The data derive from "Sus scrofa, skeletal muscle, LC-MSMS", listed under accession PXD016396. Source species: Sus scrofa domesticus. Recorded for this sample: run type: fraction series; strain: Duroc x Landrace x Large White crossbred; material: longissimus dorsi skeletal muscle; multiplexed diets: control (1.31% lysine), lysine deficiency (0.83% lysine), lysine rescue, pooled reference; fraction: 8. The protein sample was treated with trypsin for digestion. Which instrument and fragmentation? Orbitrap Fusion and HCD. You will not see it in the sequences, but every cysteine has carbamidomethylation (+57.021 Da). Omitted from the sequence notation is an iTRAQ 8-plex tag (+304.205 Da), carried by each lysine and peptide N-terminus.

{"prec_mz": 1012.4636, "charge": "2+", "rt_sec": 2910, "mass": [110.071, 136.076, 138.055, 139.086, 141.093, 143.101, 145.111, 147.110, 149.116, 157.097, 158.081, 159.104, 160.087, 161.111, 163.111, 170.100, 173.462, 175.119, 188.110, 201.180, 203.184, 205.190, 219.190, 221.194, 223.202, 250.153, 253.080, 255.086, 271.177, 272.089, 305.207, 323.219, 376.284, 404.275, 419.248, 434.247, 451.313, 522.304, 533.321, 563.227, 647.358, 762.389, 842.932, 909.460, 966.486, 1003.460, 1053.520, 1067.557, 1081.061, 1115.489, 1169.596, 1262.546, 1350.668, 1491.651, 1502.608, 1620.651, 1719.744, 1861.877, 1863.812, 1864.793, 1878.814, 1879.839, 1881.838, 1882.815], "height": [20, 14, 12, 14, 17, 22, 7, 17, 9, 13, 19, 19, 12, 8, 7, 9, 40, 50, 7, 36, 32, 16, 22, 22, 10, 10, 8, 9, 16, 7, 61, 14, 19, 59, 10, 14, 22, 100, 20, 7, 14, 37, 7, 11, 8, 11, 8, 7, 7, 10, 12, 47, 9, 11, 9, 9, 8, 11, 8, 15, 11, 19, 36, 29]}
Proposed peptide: VENDFGSSSCDAYLR
Estimated probability: 99%
Chemical formula: C78[13C]7H130N23[15N]O31S
Calculated monoisotopic mass: 2022.9260 Da
Precursor mass error: -6.6 ppm
Intensity explained: 39%
Bond coverage: 9 of 14
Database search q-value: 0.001
Order not fixed by the main ion series: S8-D11, A12-L14
Annotation:
522.30,y4
404.28,b1
175.12,y1
1262.55,y11
762.39,b4
533.32,b2
376.28,a1
271.18,y2-NH3
136.08,imm. Y
647.36,b3
434.25,y3-NH3
1003.46,prec-H2O^2
909.46,b5
1115.49,y10
1502.61,b11
1620.65,y14
1719.74,b13-NH3
1053.52,b7
966.49,b6